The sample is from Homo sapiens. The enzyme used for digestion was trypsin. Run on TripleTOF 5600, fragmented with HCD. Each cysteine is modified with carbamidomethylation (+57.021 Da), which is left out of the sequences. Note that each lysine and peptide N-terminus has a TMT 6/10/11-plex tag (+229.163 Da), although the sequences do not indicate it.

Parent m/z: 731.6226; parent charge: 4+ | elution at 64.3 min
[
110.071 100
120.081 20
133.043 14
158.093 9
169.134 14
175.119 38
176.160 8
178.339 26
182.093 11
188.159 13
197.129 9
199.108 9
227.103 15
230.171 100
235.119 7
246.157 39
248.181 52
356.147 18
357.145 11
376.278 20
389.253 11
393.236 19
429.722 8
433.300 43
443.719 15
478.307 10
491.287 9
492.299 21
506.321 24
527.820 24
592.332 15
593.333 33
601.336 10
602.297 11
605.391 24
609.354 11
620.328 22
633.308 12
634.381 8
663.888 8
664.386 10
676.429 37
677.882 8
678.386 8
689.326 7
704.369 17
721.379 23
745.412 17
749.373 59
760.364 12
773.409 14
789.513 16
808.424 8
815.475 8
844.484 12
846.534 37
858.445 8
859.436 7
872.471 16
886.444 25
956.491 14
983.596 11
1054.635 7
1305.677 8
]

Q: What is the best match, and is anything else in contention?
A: YLVALGHAYHPEEFVCSQCGK
Certainty: confident, 99%

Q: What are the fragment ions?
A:
* 376.278 = y1
* 433.300 = y2
* 593.333 = y3
* 808.424 = y5
* 393.236 = b1
* 506.321 = b2
* 605.391 = b3
* 676.429 = b4
* 789.513 = b5
* 846.534 = b6
* 983.596 = b7
* 492.299 = b7(2+)
* 1054.635 = b8
* 527.820 = b8(2+)
* 609.354 = b9(2+)
* 677.882 = b10(2+)
* 704.369 = y4-NH3
* 356.147 = PEE internal
* 110.071 = imm(H)
* 120.081 = imm(F)
* 133.043 = imm(C(cam))
* 230.171 = intact tag
* 678.386 = b10(2+) isotope

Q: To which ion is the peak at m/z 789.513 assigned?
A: The annotation at m/z 789.513 is b5, which stands for the first 5 residues (YLVAL), charge 1+.